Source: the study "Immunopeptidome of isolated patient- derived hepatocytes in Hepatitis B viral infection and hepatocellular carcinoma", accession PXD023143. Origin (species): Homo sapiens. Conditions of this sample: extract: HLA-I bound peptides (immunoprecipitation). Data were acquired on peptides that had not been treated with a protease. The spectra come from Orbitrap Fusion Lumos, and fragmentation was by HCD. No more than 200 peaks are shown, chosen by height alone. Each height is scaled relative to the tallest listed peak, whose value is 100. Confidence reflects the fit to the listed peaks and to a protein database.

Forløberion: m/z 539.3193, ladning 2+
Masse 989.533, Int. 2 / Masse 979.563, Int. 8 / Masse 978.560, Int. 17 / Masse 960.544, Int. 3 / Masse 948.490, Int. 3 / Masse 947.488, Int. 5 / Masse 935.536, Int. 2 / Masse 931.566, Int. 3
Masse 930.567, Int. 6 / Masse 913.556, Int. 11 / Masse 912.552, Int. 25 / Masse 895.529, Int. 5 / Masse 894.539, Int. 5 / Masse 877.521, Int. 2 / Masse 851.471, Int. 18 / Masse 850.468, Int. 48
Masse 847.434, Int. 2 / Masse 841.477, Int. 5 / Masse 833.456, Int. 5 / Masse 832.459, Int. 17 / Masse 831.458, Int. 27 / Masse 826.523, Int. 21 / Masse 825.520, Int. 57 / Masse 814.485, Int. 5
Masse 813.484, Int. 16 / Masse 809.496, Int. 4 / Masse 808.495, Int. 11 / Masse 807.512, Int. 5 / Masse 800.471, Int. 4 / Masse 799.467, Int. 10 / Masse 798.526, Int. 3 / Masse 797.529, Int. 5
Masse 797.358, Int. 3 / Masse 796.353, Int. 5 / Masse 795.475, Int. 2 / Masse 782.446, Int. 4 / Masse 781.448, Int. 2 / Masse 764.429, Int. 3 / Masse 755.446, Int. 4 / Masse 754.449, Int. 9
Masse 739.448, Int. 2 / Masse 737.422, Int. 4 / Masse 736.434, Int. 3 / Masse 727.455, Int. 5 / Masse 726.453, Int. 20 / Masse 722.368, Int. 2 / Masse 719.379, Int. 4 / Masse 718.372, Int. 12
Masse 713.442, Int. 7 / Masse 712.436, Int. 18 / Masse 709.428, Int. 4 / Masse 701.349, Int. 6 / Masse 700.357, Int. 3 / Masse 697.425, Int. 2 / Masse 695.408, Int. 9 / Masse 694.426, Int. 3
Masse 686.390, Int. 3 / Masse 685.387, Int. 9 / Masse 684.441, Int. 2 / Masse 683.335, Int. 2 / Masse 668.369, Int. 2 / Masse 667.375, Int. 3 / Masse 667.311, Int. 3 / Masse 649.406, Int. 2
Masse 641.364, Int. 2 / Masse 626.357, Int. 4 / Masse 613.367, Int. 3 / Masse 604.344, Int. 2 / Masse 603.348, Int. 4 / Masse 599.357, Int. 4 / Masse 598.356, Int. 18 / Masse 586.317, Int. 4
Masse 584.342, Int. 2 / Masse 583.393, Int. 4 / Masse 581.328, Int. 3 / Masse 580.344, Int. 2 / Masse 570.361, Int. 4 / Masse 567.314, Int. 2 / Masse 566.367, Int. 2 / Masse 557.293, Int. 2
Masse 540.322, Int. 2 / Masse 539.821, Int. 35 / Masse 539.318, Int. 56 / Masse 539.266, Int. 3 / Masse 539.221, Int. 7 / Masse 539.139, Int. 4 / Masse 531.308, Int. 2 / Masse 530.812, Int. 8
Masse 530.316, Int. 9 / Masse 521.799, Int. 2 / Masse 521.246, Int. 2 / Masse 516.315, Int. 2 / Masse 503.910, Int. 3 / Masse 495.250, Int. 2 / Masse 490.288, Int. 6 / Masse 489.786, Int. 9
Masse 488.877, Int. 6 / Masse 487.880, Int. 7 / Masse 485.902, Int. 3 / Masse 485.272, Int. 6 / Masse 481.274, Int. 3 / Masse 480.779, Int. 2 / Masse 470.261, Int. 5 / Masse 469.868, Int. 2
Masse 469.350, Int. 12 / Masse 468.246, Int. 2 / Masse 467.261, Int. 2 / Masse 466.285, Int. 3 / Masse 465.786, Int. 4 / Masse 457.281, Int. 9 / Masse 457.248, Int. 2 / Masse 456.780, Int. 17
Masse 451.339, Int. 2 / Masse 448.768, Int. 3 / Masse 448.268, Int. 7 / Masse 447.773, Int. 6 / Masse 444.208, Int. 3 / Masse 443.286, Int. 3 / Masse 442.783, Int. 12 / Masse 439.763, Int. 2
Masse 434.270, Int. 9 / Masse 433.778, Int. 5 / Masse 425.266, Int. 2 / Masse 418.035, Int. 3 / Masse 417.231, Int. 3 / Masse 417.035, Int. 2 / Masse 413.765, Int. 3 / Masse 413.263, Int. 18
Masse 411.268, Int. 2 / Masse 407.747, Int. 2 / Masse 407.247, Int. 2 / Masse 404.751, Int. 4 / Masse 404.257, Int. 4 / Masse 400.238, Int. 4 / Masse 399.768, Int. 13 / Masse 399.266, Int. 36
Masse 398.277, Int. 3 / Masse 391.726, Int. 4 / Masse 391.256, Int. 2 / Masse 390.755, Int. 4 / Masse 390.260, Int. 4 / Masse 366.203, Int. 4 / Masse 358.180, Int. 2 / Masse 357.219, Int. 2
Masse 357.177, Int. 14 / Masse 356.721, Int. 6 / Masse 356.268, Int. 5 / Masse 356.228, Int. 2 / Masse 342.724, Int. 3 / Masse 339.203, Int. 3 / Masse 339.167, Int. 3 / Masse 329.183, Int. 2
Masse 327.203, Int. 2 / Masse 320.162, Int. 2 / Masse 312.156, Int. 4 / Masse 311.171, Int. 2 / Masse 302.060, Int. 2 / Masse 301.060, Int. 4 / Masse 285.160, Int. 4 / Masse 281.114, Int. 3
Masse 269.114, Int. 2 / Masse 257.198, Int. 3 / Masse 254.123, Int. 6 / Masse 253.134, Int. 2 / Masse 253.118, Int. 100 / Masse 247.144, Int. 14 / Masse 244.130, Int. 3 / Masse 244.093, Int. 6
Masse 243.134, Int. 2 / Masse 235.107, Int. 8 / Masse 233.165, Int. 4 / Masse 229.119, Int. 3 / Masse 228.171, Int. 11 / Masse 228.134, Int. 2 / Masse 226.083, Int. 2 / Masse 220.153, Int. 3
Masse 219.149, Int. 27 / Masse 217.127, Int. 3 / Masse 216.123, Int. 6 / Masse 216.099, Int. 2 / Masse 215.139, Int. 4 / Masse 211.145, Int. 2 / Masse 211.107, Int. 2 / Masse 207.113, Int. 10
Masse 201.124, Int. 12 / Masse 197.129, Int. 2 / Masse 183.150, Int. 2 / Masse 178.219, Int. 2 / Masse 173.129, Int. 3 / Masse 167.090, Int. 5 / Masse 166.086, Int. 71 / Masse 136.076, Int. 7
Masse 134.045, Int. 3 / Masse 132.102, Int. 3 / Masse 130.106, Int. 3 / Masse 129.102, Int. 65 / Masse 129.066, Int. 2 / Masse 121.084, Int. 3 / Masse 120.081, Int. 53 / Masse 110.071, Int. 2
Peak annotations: y1 at 166.086 | y2 at 253.118 | y3 at 366.203 | y4 at 495.250 | y6 at 722.368 | y7 at 850.468 | y8 at 978.560 | y8^2 at 489.786 | b2 at 228.171 | b3 at 356.268 | b4 at 469.350 | b5 at 583.393 | b6 at 712.436 | b6^2 at 356.721 | b7 at 825.520 | b7^2 at 413.263 | b8 at 912.552 | b8^2 at 456.780 | y2-H2O at 235.107 | y8-H2O at 960.544 | y8-H2O^2 at 480.779 | y8-NH3^2 at 481.274 | b2-NH3 at 211.145 | b4-H2O at 451.339 | b5-NH3 at 566.367 | b6-H2O at 694.426 | b6-NH3 at 695.408 | b7-H2O at 807.512 | b7-NH3 at 808.495 | b7-H2O^2 at 404.257 | b7-NH3^2 at 404.751 | b8-H2O at 894.539 | b8-NH3 at 895.529 | b8-H2O^2 at 447.773 | b8-NH3^2 at 448.268 | a6 at 684.441 | a7 at 797.529 | prec-H2O^2 at 530.316 | prec^2 at 539.318 | internal LS-CO at 173.129 | internal LS at 201.124 | internal EL-CO at 215.139 | internal NE-CO at 216.099 | internal NE-H2O at 226.083 | internal LN at 228.134 | internal EL at 243.134 | internal NE at 244.093 | internal KK at 257.198 | internal LNE-H2O at 339.167 | internal KLN at 356.228 | internal LNE at 357.177 | internal NELS at 444.208 | internal LNEL at 470.261 | internal KLNE at 485.272 | F immonium at 120.081 | F immonium 13C at 121.084 | y1 13C at 167.090 | y2 13C at 254.123 | b6^2 13C at 357.219 | internal LNE 13C at 358.180 | b7^2 13C at 413.765 | b8-NH3^2 13C at 448.768 | b8^2 13C at 457.281 | y8^2 13C at 490.288 | prec^2 13C at 539.821 | prec^2 13C2 at 540.322 | b6 13C at 713.442 | a7 13C at 798.526 | b7-NH3 13C at 809.496 | b7 13C at 826.523 | y7 13C at 851.471 | b8 13C at 913.556 | y8 13C at 979.563
Top hit: VKKLNELSF, probability 99%
Chemical formula: C50H84N12O14; Precursor mass error: +1.0 ppm; Explained intensity: 56%; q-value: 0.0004; Measured neutral mass: 1076.624 Da; Order not fixed by the main ion series: none
Likely co-fragmented peptide: VFIDKQTNL, charge 2, m/z 539.30; its peaks: y1 at 132.102 | b2 at 247.144 | b5 at 603.348 | y6 at 718.372 | y7 at 831.458 | b7 at 832.459